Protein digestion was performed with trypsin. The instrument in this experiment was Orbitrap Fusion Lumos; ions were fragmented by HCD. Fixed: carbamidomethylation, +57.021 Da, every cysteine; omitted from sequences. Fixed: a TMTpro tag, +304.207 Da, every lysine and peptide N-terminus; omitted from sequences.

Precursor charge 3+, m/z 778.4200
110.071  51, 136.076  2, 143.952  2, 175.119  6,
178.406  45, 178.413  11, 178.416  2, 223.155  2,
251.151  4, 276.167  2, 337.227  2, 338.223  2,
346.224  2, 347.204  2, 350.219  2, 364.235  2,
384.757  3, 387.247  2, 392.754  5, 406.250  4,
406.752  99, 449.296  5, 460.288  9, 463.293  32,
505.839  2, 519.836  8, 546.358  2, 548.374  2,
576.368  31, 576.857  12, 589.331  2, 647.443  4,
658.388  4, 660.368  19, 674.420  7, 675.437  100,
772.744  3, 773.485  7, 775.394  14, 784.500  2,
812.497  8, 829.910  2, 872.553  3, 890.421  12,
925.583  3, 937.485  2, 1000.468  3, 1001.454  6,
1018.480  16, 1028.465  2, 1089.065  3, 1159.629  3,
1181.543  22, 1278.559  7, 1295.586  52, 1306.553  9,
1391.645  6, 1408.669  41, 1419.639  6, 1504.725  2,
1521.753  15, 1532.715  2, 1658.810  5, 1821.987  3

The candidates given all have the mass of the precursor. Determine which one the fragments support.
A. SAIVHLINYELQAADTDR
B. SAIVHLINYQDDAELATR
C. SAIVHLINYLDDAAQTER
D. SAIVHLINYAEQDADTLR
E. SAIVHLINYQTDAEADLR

SAIVHLINYQDDAELATR (B). Matched b and y ion counts: 17 for A, 24 for B, 17 for C, 17 for D and 18 for E.

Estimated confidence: high
Matched peaks:
175.12 → y1
276.17 → y2
347.20 → y3
460.29 → y4
589.33 → y5
660.37 → y6
775.39 → y7
890.42 → y8
1018.48 → y9
1181.54 → y10
1295.59 → y11
1408.67 → y12
1521.75 → y13
1658.81 → y14
829.91 → y14^2
576.37 → b3
675.44 → b4
812.50 → b5
406.75 → b5^2
925.58 → b6
519.84 → b7^2
576.86 → b8^2
658.39 → b9^2
937.49 → b14^2
1000.47 → y9-H2O
1001.45 → y9-NH3
1278.56 → y11-NH3
1391.65 → y12-NH3
1504.73 → y13-NH3
548.37 → a3
647.44 → a4
784.50 → a5
772.74 → precursor-NH3^3
223.16 → internal HL-CO
251.15 → internal HL
350.22 → internal IVH
364.24 → internal HLI
110.07 → imm H
136.08 → imm Y